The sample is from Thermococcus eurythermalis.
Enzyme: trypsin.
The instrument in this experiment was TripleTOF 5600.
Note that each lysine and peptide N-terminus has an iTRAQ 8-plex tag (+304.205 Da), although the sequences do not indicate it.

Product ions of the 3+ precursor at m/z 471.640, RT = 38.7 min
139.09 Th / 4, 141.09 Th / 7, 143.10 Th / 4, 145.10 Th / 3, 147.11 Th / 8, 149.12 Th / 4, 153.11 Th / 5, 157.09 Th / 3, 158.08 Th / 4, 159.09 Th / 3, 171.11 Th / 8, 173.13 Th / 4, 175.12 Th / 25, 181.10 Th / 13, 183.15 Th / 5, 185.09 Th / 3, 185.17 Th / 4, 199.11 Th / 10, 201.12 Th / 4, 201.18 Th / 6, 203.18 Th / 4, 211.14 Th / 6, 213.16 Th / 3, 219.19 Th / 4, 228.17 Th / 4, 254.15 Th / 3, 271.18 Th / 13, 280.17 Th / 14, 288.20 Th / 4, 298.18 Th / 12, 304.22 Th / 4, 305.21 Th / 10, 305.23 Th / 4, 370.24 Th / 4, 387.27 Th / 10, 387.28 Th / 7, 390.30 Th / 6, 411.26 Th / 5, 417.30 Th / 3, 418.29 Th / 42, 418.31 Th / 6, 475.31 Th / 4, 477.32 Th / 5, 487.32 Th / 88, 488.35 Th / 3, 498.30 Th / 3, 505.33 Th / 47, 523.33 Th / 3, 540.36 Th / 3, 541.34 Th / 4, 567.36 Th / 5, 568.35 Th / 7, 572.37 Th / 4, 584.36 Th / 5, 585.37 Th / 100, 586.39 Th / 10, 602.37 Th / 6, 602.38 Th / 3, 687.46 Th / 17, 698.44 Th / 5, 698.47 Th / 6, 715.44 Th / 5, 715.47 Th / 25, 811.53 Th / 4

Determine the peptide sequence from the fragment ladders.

Precursor neutral mass is 1411.898 Da (m/z 471.640, charge state 3+).

y series, read from the C-terminus, starting from water plus a proton (19.018):
y1 175.12: +156.10 = R
y2 288.20: +113.08 = L/I
y3 387.27: +99.07 = V
y5 585.37: +198.10 = a mass that would fit P + T
y6 698.47: +113.10 = L/I
Remainder from the last y ion to MH+: 714.44 = a stretch of undetermined residues

b series | from N-terminus | start H+ (1.007):
b2 505.33: +504.32 = a mass that would fit L/I + S, or T + V, after taking off the terminal +304.21
b3 602.38: +97.05 = P
b4 715.47: +113.09 = L/I

Putting the steps together: <gap 504.32>PLL<gap 198.10>VLR. This is not a full sequence. Mass does not tell L from I, so L stands for either.

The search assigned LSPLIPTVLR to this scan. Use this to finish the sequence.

The gap of 504.32 is [+304.2054]-LS, calculated 504.321.
The gap of 198.10 is PT, calculated 198.100.
Peptide mass: 1411.907 Da (calculated).

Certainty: almost certain
What each peak is: internal SP-CO 157.09; internal TV-CO 173.13; y(1)+ 175.12; internal PT-H2O 181.10; internal PL-CO 183.15; internal SP 185.09; internal PT 199.11; internal TV 201.12; internal PL 211.14; y(2)-NH3+ 271.18; y(2)+ 288.20; internal SPL 298.18; y(3)-NH3+ 370.24; y(3)+ 387.27; a(1)+ 390.30; internal SPLI 411.26; b(2)-H2O+ 487.32; b(2)+ 505.33; y(5)-H2O+ 567.36; y(5)-NH3+ 568.35; b(3)-H2O+ 584.36; y(5)+ 585.37; b(3)+ 602.38; a(4)+ 687.46; y(6)+ 698.47; b(4)+ 715.47; y(7)+ 811.53